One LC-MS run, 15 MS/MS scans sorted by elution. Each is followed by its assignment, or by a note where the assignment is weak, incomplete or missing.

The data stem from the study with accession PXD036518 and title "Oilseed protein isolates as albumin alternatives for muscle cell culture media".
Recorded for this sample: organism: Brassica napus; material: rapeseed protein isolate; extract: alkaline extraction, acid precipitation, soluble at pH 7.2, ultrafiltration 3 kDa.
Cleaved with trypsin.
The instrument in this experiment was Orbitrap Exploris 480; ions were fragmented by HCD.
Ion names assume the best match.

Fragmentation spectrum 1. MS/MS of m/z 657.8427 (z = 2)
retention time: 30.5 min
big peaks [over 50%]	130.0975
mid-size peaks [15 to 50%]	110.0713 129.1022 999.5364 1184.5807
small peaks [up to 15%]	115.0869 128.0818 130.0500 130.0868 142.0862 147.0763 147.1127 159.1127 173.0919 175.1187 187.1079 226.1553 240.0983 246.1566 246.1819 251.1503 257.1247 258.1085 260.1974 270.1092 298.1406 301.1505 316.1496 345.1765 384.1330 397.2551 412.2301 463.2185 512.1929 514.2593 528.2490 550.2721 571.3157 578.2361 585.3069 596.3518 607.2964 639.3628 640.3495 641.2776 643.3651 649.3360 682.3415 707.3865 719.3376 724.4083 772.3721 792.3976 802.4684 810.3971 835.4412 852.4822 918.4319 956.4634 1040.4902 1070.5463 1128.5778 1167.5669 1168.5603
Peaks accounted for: y1 at 147.11 | y2 at 260.20 | y3 at 397.26 | y5 at 596.35 | y6 at 724.41 | y8 at 999.54 | y9 at 1128.58 | b2 at 316.15 | b3 at 463.22 | b5 at 719.34 | b7 at 918.43 | b8(2+) at 528.25 | y1-H2O at 129.10 | y1-NH3 at 130.09 | y6-NH3 at 707.39 | y7-NH3 at 835.44 | b2-H2O at 298.14 | a1 at 159.11 | parent-NH3(2+) at 649.34 | immonium H at 110.07
Peptide call: K(cm)EFQQAQHLK (75%); else other (25%)

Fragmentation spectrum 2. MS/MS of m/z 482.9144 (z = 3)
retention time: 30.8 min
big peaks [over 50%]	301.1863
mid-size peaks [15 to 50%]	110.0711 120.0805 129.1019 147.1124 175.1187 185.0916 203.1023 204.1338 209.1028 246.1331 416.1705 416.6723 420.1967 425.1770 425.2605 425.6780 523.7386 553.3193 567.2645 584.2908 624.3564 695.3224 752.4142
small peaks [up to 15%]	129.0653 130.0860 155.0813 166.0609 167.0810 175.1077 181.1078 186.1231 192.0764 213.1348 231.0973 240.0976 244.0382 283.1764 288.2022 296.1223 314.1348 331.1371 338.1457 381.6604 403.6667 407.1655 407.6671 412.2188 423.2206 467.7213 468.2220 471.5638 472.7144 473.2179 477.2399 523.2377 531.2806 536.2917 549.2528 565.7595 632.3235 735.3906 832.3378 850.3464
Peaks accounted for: y1 at 175.12 | y2 at 288.20 | y3 at 425.26 | y3(2+) at 213.13 | y4 at 553.32 | y5 at 624.36 | y6 at 752.41 | b2 at 420.20 | b3 at 567.26 | b4 at 695.32 | y4-NH3 at 536.29 | y6-NH3 at 735.39 | b3-H2O at 549.25 | parent-NH3(3+) at 477.24 | immonium H at 110.07 | immonium F at 120.08
Peptide call: K(hex)EFQQAQHLR (85%); else other (15%)

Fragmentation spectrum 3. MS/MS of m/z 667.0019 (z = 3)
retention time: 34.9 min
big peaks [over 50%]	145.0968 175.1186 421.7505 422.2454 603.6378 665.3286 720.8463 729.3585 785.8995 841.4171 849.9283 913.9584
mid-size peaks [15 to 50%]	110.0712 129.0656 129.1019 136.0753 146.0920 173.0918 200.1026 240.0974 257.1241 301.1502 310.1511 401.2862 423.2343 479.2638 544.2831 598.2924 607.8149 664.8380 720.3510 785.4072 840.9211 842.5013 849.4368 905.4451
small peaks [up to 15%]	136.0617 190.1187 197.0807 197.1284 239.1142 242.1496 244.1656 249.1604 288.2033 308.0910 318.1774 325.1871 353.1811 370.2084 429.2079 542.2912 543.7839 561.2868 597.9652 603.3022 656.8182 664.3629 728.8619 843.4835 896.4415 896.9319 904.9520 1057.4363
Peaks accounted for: y1 at 175.12 | y2 at 288.20 | y3 at 401.29 | y7 at 842.50 | y7(2+) at 421.75 | y8(2+) at 479.26 | y9(2+) at 543.78 | y10(2+) at 607.81 | y11(2+) at 665.33 | y12(2+) at 729.36 | y13(2+) at 785.90 | y14(2+) at 849.93 | y15(2+) at 913.96 | b2 at 173.09 | b3 at 301.15 | b4 at 429.21 | b5 at 542.29 | y11-NH3(2+) at 656.82 | y12-H2O(2+) at 720.35 | y12-NH3(2+) at 720.85 | y14-H2O(2+) at 840.92 | y14-NH3(2+) at 841.42 | y15-H2O(2+) at 904.95 | y15-NH3(2+) at 905.45 | a2 at 145.10 | internal AQ at 200.10 | internal QL at 242.15 | internal QQ at 257.12 | internal QQL at 370.21
Peptide call: TAQQLQN(deam)QQ(deam)DNRGNIIR (65%); else TAQQLQN(deam)Q(deam)QDNRGNIIR (15%); else TAQQLQN(deam)QQDNRGN(deam)IIR (10%); else other (10%)
The site of the modification is ambiguous.

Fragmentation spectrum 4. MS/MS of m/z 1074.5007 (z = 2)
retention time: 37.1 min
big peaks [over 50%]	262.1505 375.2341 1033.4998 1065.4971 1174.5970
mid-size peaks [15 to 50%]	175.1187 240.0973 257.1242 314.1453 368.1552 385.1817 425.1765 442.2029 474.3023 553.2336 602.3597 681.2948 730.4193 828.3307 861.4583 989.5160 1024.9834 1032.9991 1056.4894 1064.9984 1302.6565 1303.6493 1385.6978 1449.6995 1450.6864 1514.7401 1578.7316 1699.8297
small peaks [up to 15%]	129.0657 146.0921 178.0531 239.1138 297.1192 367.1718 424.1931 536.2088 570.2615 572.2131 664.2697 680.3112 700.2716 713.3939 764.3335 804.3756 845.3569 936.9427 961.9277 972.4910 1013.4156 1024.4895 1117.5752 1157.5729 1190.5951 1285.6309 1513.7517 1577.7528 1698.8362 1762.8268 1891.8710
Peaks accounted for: y1 at 175.12 | y2 at 262.15 | y3 at 375.23 | y4 at 474.30 | y5 at 602.36 | y6 at 730.42 | y7 at 861.46 | y8 at 989.52 | y9 at 1117.58 | y10 at 1174.60 | y11 at 1302.66 | y12 at 1449.70 | y13 at 1577.75 | y15 at 1762.83 | b2 at 257.12 | b3 at 385.18 | b4 at 442.20 | b5 at 570.26 | b7 at 845.36 | y6-NH3 at 713.39 | y8-NH3 at 972.49 | y10-NH3 at 1157.57 | y11-NH3 at 1285.63 | y12-CH4SO at 1385.70 | y13-CH4SO at 1513.75 | y15-CH4SO at 1698.84 | y16-H2O(2+) at 936.94 | b2-H2O at 239.11 | b2-NH3 at 240.10 | b3-H2O at 367.17 | b3-NH3 at 368.16 | b4-H2O at 424.19 | b4-NH3 at 425.18 | b5-NH3 at 553.23 | b6-H2O at 680.31 | b6-NH3 at 681.29 | b7-NH3 at 828.33 | b9-NH3 at 1013.42 | parent-H2O(2+) at 1065.00 | parent-NH3(2+) at 1065.50 | internal QQG at 314.15 | y11 M+1 at 1303.65 | y15-CH4SO M+1 at 1699.83
Peptide call: QQQGQQM(ox)QGQQMQQVISR via the M+1 peak (90%)

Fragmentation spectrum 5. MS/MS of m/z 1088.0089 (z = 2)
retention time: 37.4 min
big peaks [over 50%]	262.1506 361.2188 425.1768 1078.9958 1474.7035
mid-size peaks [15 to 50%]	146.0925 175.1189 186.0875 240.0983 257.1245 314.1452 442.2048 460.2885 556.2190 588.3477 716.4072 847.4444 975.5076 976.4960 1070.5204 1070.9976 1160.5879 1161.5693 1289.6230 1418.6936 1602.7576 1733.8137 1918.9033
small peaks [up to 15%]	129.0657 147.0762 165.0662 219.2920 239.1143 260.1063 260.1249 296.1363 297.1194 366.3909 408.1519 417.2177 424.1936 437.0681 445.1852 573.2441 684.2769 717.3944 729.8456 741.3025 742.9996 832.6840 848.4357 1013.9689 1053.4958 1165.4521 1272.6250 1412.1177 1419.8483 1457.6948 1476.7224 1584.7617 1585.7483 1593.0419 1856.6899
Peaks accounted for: y1 at 175.12 | y2 at 262.15 | y3 at 361.22 | y4 at 460.29 | y5 at 588.35 | y6 at 716.41 | y7 at 847.44 | y8 at 975.51 | y10 at 1161.57 | y11 at 1289.62 | y13 at 1474.70 | y14 at 1602.76 | y15 at 1733.81 | y17 at 1918.90 | b2 at 257.12 | b3 at 314.15 | b4 at 442.20 | b5 at 573.24 | y13-NH3 at 1457.69 | y14-H2O at 1584.76 | y14-NH3 at 1585.75 | b2-H2O at 239.11 | b2-NH3 at 240.10 | b3-H2O at 296.14 | b3-NH3 at 297.12 | b4-H2O at 424.19 | b4-NH3 at 425.18 | b5-NH3 at 556.22 | b6-NH3 at 684.28 | b7-NH3 at 741.30 | parent-H2O(2+) at 1079.00 | internal QG at 186.09 | internal QM at 260.11 | internal QGQM at 445.19
Peptide call: QQGQMQGQQGQ(deam)QMQQVVSR (55%); else QQGQMQGQQGQQ(deam)MQQVVSR (25%); else QQGQMQGQQ(deam)GQQMQQVVSR (15%); else QQGQMQGQQGQQMQ(deam)QVVSR (5%)
The site of the modification is ambiguous.

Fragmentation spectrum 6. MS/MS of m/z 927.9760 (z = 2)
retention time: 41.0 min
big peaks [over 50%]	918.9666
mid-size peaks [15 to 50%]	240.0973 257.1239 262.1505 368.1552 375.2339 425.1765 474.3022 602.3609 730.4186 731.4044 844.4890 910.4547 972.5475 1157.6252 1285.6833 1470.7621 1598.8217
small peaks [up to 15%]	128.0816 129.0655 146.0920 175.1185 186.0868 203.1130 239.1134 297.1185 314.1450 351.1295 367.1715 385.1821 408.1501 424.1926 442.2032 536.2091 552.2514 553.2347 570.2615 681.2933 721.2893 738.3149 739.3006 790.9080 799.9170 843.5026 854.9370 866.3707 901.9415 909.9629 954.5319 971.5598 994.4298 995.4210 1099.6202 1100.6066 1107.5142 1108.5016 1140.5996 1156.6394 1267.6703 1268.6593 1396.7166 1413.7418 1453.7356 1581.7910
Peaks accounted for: y1 at 175.12 | y2 at 262.15 | y3 at 375.23 | y4 at 474.30 | y5 at 602.36 | y6 at 730.42 | y7 at 843.50 | y8 at 971.56 | y9 at 1100.61 | y10 at 1157.63 | y11 at 1285.68 | y12 at 1413.74 | y13 at 1470.76 | y14 at 1598.82 | y14(2+) at 799.92 | b2 at 257.12 | b3 at 385.18 | b4 at 442.20 | b5 at 570.26 | y8-NH3 at 954.53 | y10-NH3 at 1140.60 | y11-H2O at 1267.67 | y11-NH3 at 1268.66 | y12-NH3 at 1396.72 | y13-NH3 at 1453.74 | y14-NH3 at 1581.79 | y14-H2O(2+) at 790.91 | y15-H2O(2+) at 854.94 | b2-H2O at 239.11 | b2-NH3 at 240.10 | b3-H2O at 367.17 | b3-NH3 at 368.16 | b4-H2O at 424.19 | b4-NH3 at 425.18 | b5-H2O at 552.25 | b5-NH3 at 553.23 | b6-NH3 at 681.29 | b7-NH3 at 738.31 | b8-H2O at 866.37 | b9-H2O at 994.43 | b9-NH3 at 995.42 | b10-H2O at 1107.51 | b10-NH3 at 1108.50 | parent-H2O(2+) at 918.97 | internal QG at 186.09 | internal QQG at 314.15
Peptide call: QQQGQQGQ(deam)QLQQVISR (45%); else QQQGQQGQQ(deam)LQQVISR (40%); else other (15%)
The site of the modification is ambiguous.

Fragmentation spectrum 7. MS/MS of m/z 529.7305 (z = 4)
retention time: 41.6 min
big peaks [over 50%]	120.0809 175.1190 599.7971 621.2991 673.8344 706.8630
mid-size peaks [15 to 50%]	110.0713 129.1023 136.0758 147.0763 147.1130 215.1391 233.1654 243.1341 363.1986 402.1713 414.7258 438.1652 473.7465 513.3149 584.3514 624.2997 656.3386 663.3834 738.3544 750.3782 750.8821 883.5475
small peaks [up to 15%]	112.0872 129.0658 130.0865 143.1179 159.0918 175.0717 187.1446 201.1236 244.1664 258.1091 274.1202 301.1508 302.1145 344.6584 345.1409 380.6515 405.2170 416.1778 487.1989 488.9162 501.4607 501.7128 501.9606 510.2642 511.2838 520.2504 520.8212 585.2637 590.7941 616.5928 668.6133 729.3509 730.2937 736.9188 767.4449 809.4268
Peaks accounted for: y1 at 175.12 | y3 at 363.20 | y4 at 510.26 | y10(2+) at 621.30 | y16(4+) at 501.46 | b6(2+) at 380.65 | b7(2+) at 438.17 | b12(2+) at 730.29 | b12(3+) at 487.20 | internal PERSD at 585.26 | immonium H at 110.07 | immonium R-NH3 at 112.09 | immonium F at 120.08 | y16(4+) M+1 at 501.71 | y16(4+) M+2 at 501.96
Peptide call: LHENIDDPERSDFFSTR with a calcium ion in place of two protons (+37.947 Da); the site is not settled (35%); else other (65%)

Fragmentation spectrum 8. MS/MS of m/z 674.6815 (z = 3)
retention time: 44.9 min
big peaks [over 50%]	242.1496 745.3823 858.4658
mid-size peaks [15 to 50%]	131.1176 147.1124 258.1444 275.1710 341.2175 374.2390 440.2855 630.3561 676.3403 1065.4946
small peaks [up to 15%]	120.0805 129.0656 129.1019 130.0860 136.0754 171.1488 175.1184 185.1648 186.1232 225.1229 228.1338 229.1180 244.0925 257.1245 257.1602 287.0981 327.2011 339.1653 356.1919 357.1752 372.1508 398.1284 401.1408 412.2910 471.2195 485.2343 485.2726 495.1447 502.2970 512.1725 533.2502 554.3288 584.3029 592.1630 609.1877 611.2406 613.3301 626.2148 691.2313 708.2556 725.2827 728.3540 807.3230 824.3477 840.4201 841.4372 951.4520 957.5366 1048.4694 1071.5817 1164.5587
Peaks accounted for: y1 at 147.11 | y2 at 275.17 | y3 at 374.24 | y4 at 502.30 | y5 at 630.36 | y6 at 745.38 | y7 at 858.47 | y8 at 957.54 | y9 at 1071.58 | b2 at 242.15 | b3 at 341.22 | b4 at 440.29 | b5 at 554.33 | b8 at 840.42 | b9 at 951.45 | b10 at 1065.49 | b11 at 1164.56 | y1-H2O at 129.10 | y1-NH3 at 130.09 | y2-H2O at 257.16 | y2-NH3 at 258.14 | y4-NH3 at 485.27 | y5-NH3 at 613.33 | y6-NH3 at 728.35 | y7-NH3 at 841.44 | b2-NH3 at 225.12 | b10-NH3 at 1048.47 | a4 at 412.29 | internal QV at 228.13 | internal LD at 229.12 | internal DQ at 244.09 | internal QQ at 257.12 | internal DNG at 287.10 | internal QVV at 327.20 | internal QQV at 356.19 | internal LDQ at 357.18 | internal DQQ at 372.15 | internal DNGQ(-nh3) at 398.13 | internal NDNG at 401.14 | internal DQQV at 471.22 | internal LDQQ at 485.23
Peptide call: IQVVNDNGQ(-nh3)NVLDQQVQK (50%); else IQVVNDN(-nh3)GQNVLDQQVQK (15%); else other (35%)
The site of the modification is ambiguous.

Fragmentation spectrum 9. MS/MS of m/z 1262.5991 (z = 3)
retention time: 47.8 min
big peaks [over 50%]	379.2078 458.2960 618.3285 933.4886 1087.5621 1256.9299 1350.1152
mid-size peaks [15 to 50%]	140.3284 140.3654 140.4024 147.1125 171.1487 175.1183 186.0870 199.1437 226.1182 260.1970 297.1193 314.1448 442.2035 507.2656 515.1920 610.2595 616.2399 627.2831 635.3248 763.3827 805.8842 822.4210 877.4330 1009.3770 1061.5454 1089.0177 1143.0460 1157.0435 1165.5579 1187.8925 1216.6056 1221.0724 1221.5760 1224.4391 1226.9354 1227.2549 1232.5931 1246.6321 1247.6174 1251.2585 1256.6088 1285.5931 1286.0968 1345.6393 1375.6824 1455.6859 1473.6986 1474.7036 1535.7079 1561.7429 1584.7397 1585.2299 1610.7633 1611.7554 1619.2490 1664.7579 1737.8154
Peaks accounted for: y1 at 147.11 | y2 at 260.20 | y4 at 458.30 | y5 at 618.33 | y7 at 877.43 | y9 at 1087.56 | y10 at 1216.61 | y11 at 1345.64 | y12 at 1473.70 | y13 at 1610.76 | y13(2+) at 805.88 | b2 at 226.12 | b7 at 822.42 | b19(2+) at 1157.04 | b20(2+) at 1221.07 | b21(2+) at 1285.59 | b22(2+) at 1350.12 | b26(2+) at 1584.74 | b27(2+) at 1664.76 | y12-H2O at 1455.69 | parent-NH3(3+) at 1256.93 | internal LHQ at 379.21 | b20(2+) M+1 at 1221.58 | b21(2+) M+1 at 1286.10 | y12 M+1 at 1474.70 | b26(2+) M+1 at 1585.23 | y13 M+1 at 1611.76
Peptide call: PQSPQQRPPLLQQC(cam)C(cam)N(deam)ELHQEEPLC(cam)VC(cam)PTLK (50%); else PQSPQQRPPLLQ(deam)QC(cam)C(cam)NELHQEEPLC(cam)VC(cam)PTLK (20%); else PQSPQQRPPLLQQ(deam)C(cam)C(cam)NELHQEEPLC(cam)VC(cam)PTLK (15%); else other (15%)
The site of the modification is ambiguous.

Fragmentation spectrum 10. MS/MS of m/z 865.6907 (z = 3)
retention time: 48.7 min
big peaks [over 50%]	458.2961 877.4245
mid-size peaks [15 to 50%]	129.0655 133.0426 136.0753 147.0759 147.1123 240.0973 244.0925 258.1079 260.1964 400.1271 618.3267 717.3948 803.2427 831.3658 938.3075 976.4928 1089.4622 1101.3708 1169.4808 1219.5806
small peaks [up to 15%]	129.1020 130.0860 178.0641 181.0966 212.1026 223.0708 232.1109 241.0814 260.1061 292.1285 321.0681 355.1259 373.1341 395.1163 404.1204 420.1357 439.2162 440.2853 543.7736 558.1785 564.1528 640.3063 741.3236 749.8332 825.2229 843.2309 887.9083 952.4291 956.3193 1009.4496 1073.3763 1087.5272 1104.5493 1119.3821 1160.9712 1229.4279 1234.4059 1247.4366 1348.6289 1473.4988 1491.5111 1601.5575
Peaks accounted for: no ion series assigned
Peptide call: no confident match

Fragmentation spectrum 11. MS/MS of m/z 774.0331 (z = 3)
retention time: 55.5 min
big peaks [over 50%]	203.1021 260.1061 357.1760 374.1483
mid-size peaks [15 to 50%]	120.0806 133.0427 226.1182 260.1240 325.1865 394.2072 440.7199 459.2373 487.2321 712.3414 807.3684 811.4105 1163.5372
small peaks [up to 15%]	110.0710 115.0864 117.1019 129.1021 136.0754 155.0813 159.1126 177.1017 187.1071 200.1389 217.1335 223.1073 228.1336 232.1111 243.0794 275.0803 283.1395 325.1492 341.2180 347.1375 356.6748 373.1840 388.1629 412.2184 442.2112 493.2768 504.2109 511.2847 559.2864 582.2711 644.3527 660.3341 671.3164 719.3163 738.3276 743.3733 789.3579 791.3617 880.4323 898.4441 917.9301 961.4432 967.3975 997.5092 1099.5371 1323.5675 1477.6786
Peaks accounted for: y2 at 203.10 | y3 at 260.12 | y4 at 357.18 | y5 at 504.21 | y7 at 791.36 | y10 at 1163.54 | y10(2+) at 582.27 | y11 at 1323.57 | b2 at 260.11 | b3 at 374.15 | b4 at 487.23 | b6 at 712.34 | b7 at 811.41 | b8 at 898.44 | b9 at 997.51 | y10-CH4SO at 1099.54 | b8-H2O at 880.43 | a2 at 232.11 | a4 at 459.24 | internal PG at 155.08 | internal VS-CO at 159.11 | internal VS at 187.11 | internal NI-CO at 200.14 | internal PQ at 226.12 | internal NI at 228.13 | internal C(cam)N at 275.08 | internal NIP at 325.19 | internal SVC(cam) at 347.14 | internal PFQ at 373.18 | internal C(cam)NI at 388.16 | internal PQVS at 412.22 | internal PQVSV at 511.28 | internal PFQK(cm) at 559.29 | internal PFQK(cm)T at 660.33 | internal PQVSVC(cam) at 671.32 | internal PFQK(cm)TM(ox) at 807.37 | immonium F at 120.08 | immonium C(cam) at 133.04
Peptide call: VC(cam)NIPQVSVC(cam)PFQK(cm)TM(ox)PGPS (70%); else other (30%)

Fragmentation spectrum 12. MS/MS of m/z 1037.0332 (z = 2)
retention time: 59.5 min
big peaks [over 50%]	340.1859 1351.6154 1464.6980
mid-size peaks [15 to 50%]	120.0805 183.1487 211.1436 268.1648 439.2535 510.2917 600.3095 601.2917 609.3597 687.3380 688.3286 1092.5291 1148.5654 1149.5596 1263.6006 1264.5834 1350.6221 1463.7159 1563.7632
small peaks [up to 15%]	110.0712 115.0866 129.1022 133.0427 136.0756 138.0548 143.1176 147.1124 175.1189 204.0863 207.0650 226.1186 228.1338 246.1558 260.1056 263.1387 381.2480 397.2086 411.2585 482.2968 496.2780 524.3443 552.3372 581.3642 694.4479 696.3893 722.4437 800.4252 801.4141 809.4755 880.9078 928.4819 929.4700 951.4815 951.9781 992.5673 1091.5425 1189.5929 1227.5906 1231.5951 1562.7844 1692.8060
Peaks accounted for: y1 at 175.12 | y2 at 246.16 | y5 at 600.31 | y6 at 687.34 | y7 at 800.43 | y8 at 929.47 | y9 at 1092.53 | y10 at 1149.56 | y11 at 1264.58 | y12 at 1351.62 | y13 at 1464.70 | y14 at 1563.76 | y15 at 1692.81 | y17(2+) at 951.98 | b3 at 268.16 | b4 at 381.25 | b5 at 510.29 | b6 at 609.36 | b7 at 722.44 | b8 at 809.48 | a2 at 143.12 | a5 at 482.30 | a6 at 581.36 | a7 at 694.45 | internal LP-CO at 183.15 | internal LP at 211.14 | internal PQ at 226.12 | internal PLE at 340.19 | internal PLEV at 439.25 | internal PLEVI at 552.34 | immonium Y at 136.08
Peptide call: GLPLEVISN(deam)GYQ(deam)ISPQEAR (70%); else GLPLEVISN(deam)GYQISPQ(deam)EAR (25%)
The site of the modification is ambiguous.

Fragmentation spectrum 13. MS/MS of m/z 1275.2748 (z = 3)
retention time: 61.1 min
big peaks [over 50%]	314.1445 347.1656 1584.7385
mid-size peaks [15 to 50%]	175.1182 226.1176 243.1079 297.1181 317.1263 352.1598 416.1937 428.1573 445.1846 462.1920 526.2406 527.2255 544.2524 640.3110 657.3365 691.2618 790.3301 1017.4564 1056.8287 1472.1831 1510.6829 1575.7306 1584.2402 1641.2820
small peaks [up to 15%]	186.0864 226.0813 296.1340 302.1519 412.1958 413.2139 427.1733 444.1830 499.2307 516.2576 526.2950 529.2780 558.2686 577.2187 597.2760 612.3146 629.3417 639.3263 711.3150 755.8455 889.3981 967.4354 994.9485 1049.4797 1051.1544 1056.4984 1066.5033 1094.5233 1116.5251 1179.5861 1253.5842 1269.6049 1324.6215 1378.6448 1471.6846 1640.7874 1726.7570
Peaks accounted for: y1 at 175.12 | y3 at 347.17 | y4 at 462.19 | y5 at 577.22 | y6 at 691.26 | y7 at 790.33 | y8 at 889.40 | y9 at 1017.46 | y10 at 1116.53 | y11 at 1253.58 | y12 at 1324.62 | y14 at 1510.68 | y14(2+) at 755.85 | y16 at 1726.76 | y18(2+) at 994.95 | y26(2+) at 1378.64 | y27(2+) at 1471.68 | y29(2+) at 1584.24 | y30(2+) at 1640.79 | b2 at 243.11 | b3 at 314.14 | b4 at 445.18 | b5 at 544.25 | b6 at 657.34 | y4-H2O at 444.18 | y29-NH3(2+) at 1575.73 | b2-NH3 at 226.08 | b3-H2O at 296.13 | b3-NH3 at 297.12 | b4-H2O at 427.17 | b4-NH3 at 428.16 | b5-H2O at 526.24 | b5-NH3 at 527.23 | b6-H2O at 639.33 | b6-NH3 at 640.31 | a5 at 516.26 | a6 at 629.34 | parent-NH3(3+) at 1269.60 | internal NA at 186.09 | internal PQ at 226.12 | internal AMV at 302.15 | internal NAM at 317.13 | internal PQW at 412.20 | internal NAMV at 416.19 | internal PQWNA at 597.28 | internal PQWNAN at 711.32 | y27(2+) M+1 at 1472.18 | y29(2+) M+1 at 1584.74 | y30(2+) M+1 at 1641.28
Peptide call: QNAMVLPQWNANANAVLYVTDGEAHVQVVNDN(deam)GDR (99%)

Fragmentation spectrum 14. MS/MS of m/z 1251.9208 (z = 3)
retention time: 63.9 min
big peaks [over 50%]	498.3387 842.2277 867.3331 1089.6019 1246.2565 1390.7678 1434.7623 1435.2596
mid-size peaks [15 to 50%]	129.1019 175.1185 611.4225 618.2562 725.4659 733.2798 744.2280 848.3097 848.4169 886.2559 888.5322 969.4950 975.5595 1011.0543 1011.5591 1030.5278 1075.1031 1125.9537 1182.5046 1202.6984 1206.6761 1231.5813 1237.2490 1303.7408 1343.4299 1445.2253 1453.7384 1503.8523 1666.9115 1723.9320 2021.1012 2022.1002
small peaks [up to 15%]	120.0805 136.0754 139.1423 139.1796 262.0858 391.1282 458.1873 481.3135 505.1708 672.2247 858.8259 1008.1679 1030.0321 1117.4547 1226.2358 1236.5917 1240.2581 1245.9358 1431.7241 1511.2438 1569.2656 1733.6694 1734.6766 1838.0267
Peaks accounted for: y1 at 175.12 | y4 at 498.34 | y5 at 611.42 | y6 at 725.47 | y7 at 888.53 | y8 at 975.56 | y9 at 1089.60 | y10 at 1202.70 | y11 at 1303.74 | y12 at 1390.77 | y13 at 1503.85 | y14 at 1666.91 | y15 at 1723.93 | y18 at 2021.10 | y18(2+) at 1011.05 | y19(2+) at 1075.10 | y26(2+) at 1434.76 | y27(2+) at 1511.24 | b2 at 262.09 | b3 at 391.13 | b4 at 505.17 | b5 at 618.26 | b6 at 733.28 | b7 at 886.26 | b12 at 1343.43 | b15 at 1733.67 | b15(2+) at 867.33 | b20(2+) at 1125.95 | b21(2+) at 1182.50 | y4-NH3 at 481.31 | b15-NH3(2+) at 858.83 | b20-NH3(2+) at 1117.45 | parent-NH3(3+) at 1246.26 | internal PSSAD at 458.19 | immonium Y at 136.08 | y18(2+) M+1 at 1011.56 | y26(2+) M+1 at 1435.26 | b15 M+1 at 1734.68 | y18 M+1 at 2022.10
Peptide call: C(cam)TENLDDPSSADVYKPSLGYISTLNSYNLPILR with a calcium ion in place of two protons (+37.947 Da) (unlocalised) (90%)

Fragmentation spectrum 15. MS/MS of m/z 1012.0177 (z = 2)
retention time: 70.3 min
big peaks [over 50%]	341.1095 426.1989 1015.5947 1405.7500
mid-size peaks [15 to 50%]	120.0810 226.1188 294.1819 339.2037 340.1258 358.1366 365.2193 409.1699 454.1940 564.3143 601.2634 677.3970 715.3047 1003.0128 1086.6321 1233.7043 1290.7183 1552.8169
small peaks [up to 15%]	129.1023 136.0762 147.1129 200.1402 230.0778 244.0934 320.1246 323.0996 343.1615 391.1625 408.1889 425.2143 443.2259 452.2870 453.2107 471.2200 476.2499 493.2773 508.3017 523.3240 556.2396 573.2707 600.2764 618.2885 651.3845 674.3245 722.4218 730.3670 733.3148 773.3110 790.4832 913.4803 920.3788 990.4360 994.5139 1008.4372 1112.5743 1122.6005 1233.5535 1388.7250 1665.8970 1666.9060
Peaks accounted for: y1 at 147.11 | y2 at 294.18 | y3 at 365.22 | y4 at 493.28 | y5 at 564.31 | y6 at 677.40 | y7 at 790.48 | y9 at 1015.59 | y9(2+) at 508.30 | y10 at 1086.63 | y11 at 1233.70 | y12 at 1290.72 | y13 at 1405.75 | y14 at 1552.82 | y15 at 1665.90 | b2 at 244.09 | b3 at 358.14 | b4 at 471.22 | b5 at 618.29 | b6 at 733.31 | b9 at 1008.44 | b11 at 1233.55 | y1-H2O at 129.10 | y4-NH3 at 476.25 | y13-NH3 at 1388.73 | b3-H2O at 340.13 | b3-NH3 at 341.11 | b4-H2O at 453.21 | b4-NH3 at 454.19 | b5-H2O at 600.28 | b5-NH3 at 601.26 | b6-H2O at 715.30 | b7-NH3 at 773.31 | b8-NH3 at 920.38 | b9-H2O at 990.44 | a4 at 443.23 | parent-H2O(2+) at 1003.01 | internal PQ at 226.12 | internal N(deam)N at 230.08 | internal FN(deam)G at 320.12 | internal PQI at 339.20 | internal N(deam)NI at 343.16 | internal N(deam)GFA at 391.16 | internal PQIL at 452.29 | internal PQILA at 523.32 | internal PQILAQ at 651.38 | immonium F at 120.08 | y15 M+1 at 1666.91
Peptide call: QN(deam)NIFN(deam)GFAPQILAQAFK (98%)